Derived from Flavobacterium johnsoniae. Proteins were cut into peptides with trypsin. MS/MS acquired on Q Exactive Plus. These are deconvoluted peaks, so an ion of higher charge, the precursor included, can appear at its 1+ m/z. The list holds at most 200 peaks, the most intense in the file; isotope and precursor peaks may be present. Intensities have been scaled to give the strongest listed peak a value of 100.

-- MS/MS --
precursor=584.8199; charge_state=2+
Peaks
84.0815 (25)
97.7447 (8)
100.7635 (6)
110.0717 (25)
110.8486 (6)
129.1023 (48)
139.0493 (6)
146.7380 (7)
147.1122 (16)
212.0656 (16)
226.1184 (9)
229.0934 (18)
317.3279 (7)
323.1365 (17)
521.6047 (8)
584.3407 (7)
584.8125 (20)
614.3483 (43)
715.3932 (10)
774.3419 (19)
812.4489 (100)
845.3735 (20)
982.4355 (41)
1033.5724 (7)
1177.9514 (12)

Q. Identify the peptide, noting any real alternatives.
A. NNKPTPEQLK - 99%

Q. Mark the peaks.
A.
y1 147.1122
y5 614.3483
y6 715.3932
y7 812.4489
b2 229.0934
y1-H2O 129.1023
b2-NH3 212.0656
imm K-NH3 84.0815

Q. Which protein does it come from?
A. DUF1343 domain-containing protein (BKM63_23285, A0A1J7CDY7), residues 104 to 113 (not unique: other genes encoding it, 1).